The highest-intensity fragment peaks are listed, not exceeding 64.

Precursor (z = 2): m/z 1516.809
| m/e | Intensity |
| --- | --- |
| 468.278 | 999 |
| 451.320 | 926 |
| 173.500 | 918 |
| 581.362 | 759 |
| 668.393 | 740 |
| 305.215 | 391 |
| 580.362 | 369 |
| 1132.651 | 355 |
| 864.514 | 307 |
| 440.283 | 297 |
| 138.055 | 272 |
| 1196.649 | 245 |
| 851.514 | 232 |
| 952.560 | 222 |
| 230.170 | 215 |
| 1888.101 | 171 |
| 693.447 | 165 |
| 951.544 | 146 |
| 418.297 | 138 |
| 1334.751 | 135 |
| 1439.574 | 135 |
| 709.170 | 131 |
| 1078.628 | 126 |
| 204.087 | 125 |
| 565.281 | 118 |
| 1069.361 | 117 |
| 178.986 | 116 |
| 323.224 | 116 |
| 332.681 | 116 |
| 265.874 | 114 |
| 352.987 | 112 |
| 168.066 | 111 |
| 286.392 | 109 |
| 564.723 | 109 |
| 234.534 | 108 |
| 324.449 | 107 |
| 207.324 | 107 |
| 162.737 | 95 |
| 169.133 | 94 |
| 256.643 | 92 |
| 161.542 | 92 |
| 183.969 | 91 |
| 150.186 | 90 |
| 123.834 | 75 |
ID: (tmtpro)-YLSPVSAEGTQGGTIAPM(ox)TGTIEK(tmtpro)
Confidence: 90%
Not ruled out: none in contention
PTMs: a TMTpro tag on the N-terminus, oxidation on M18 and a TMTpro tag on K24
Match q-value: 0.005
Taxon: Rattus norvegicus
Observed mass: 3031.603 Da
Peak annotations: intact tag (305.215), a1+ (440.283), y1+ (451.320), b1+ (468.278), y2+ (580.362), b2+ (581.362), b3+ (668.393), y3+ (693.447), y5+ (851.514), b5+ (864.514), b6+ (951.544), y6+ (952.560), y8-CH4SO+ (1132.651), y8+ (1196.649)

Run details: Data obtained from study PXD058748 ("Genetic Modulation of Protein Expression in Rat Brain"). The sample originates from Rattus norvegicus. Sample conditions: material: whole brain. Proteolysis was carried out with trypsin. Run on Orbitrap Fusion, fragmented with HCD.